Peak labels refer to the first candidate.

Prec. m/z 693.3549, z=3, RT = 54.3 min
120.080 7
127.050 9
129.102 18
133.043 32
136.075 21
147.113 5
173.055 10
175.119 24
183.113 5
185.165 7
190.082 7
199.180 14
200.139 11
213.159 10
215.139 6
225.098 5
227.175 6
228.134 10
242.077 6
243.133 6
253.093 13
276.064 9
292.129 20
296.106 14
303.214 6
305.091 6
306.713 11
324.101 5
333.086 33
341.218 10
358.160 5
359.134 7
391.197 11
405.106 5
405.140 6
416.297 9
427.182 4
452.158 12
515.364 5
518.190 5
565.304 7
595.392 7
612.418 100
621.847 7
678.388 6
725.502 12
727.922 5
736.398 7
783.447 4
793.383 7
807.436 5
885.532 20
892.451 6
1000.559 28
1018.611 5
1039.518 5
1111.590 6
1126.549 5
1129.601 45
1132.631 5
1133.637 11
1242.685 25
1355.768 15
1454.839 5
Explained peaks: immonium C(cam) 133.043, immonium Y 136.075, b2 173.055, y1 175.119, int VL-CO 185.165, int LI-CO 199.180, y3-NH3++ 200.139, int VL 213.159, int IE-CO 215.139, int LI 227.175, int QV 228.134, int IE 243.133, int DC(cam) 276.064, int YQ 292.129, int C(cam)Y-CO 296.106, y2 303.214, a3 305.091, y5++ 306.713, int C(cam)Y 324.101, b3 333.086, int QVL 341.218, int IED 358.160, int YQV 391.197, int EDC(cam) 405.106, y3 416.297, int C(cam)YQ 452.158, y4 515.364, int IEDC(cam) 518.190, y9++ 565.304, y5-NH3 595.392, y5 612.418, y10++ 621.847, y11++ 678.388, y6 725.502, y12++ 727.922, y7 885.532, y8 1000.559, precursor++ 1039.518, y9-H2O 1111.590, y9 1129.601, y10 1242.685, y11 1355.768, y12 1454.839
Interpretation: GDC(cam)YQVLIEDC(cam)IPVLKR
Conf.: near certain, 99%
Close rivals: none
PTMs: carbamidomethylation on C3 and carbamidomethylation on C11; Calculated mass: 2077.0336 Da; Intensity explained: 81%; Cleavages seen: 14 of 16; Species: Homo sapiens; Observed mass: 2077.043 Da; Residues the ladder does not order: G1-D2, Y4-Q5

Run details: Sample origin: Homo sapiens. Sample conditions: clinical group: histologically normal; time: fetal; material: heart; extract: basic reversed-phase peptide fractionation; method: basic reversed-phase fractionation, LTQ Orbitrap Elite; fraction: 12. enzyme=trypsin. How were the ions fragmented? By HCD.